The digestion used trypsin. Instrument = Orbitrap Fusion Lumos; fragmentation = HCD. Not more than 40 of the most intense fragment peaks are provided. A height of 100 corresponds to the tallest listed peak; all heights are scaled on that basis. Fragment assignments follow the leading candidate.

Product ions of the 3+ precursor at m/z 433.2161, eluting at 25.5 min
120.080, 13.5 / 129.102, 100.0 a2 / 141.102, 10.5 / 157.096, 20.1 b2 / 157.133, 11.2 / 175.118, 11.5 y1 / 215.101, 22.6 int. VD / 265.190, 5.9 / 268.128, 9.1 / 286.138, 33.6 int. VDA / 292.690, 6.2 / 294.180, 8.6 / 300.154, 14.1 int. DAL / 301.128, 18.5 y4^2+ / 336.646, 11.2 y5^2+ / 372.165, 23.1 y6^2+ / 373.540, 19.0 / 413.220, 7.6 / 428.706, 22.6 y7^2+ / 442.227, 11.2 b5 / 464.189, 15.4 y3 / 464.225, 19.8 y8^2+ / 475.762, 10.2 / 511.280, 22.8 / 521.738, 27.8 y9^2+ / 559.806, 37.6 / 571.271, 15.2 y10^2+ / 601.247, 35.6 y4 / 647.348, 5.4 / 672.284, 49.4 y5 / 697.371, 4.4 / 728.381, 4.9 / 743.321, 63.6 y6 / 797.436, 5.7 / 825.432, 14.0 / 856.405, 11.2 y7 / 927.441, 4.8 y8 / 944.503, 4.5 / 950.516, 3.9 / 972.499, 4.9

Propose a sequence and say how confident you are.
1) GVVDALAAHC(+57.02)ER - 0.99